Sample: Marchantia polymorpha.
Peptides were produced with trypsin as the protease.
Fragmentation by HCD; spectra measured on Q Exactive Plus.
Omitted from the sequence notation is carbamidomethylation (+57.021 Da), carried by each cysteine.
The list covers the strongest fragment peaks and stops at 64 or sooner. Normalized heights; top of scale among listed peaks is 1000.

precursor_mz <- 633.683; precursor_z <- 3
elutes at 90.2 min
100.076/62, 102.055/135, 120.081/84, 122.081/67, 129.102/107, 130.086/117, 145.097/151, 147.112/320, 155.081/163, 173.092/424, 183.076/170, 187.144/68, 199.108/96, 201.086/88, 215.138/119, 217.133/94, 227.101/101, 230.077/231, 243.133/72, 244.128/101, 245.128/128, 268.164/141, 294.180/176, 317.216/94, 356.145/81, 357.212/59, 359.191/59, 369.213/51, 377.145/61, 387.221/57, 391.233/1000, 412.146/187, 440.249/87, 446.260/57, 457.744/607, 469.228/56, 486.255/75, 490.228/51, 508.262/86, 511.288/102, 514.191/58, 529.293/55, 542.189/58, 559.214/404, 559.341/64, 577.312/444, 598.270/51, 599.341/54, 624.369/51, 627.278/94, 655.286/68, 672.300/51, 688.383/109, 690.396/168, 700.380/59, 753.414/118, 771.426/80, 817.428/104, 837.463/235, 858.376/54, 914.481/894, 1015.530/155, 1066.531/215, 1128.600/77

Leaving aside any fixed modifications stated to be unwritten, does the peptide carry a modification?
No, there is none to report.

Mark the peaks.
y1 +K 147.11 | y3 +GI 317.22 | y4 +E 446.26 | y5 +L 559.34 | y6 +E 688.38 | y7 +E 817.43 | y8 +P 914.48 | y8^2 457.74 | y9 +T 1015.53 | y9^2 508.26 | y10 +L 1128.60 | b2 +AT 173.09 | b4 +IT 387.22 | b6 +AA 529.29 | b8 +LE 771.43 | y1-H2O 129.10 | y1-NH3 130.09 | b2-H2O 155.08 | b3-H2O 268.16 | b4-H2O 369.21 | b5-H2O 440.25 | b6-H2O 511.29 | b7-H2O 624.37 | b8-H2O 753.41 | a2 145.10 | int. TI-CO 187.14 | int. TP 199.11 | int. TI 215.14 | int. PE 227.10 | int. LE 243.13 | int. TAA 244.13 | int. PEE 356.15 | int. ITAA 357.21 | int. PEEL 469.23 | int. PEELE 598.27 | E immonium 102.06

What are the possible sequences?
ATITAALELTPEELEGIK
How sure: firm